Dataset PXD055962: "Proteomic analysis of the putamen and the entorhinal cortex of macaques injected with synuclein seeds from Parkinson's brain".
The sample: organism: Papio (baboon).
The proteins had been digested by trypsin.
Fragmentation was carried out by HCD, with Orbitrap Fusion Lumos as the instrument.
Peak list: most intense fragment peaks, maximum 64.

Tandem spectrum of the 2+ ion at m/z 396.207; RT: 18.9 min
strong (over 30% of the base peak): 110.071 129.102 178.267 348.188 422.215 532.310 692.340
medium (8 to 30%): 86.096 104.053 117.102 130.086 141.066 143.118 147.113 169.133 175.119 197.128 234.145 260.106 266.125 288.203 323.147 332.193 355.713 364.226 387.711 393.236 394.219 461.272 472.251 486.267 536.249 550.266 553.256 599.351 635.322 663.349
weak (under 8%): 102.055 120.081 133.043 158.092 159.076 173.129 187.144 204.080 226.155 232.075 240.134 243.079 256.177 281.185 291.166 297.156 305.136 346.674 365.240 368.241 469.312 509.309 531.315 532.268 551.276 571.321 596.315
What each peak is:
mz,ion
86.096,immonium L/I
129.102,y_1-H2O
130.086,y_1-NH3
133.043,immonium C(cam)
147.113,y_1
234.145,y_2
260.106,b_2
291.166,y_3
346.674,y_7^2
348.188,y_4
461.272,y_5
532.310,y_6
692.340,y_7
Best candidate: VC[Carbamidomethyl]ALGGSK
Estimated confidence: 0.99
Modified residues: carbamidomethylation on C2; Chemical formula: C32H58N10O11S; Calculated mass: 790.4007 Da; Bonds covered: 7 of 7; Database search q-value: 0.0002; From protein: WD repeat-containing protein 1 (WDR1, A0A096NZF1); Protein positions: 267-274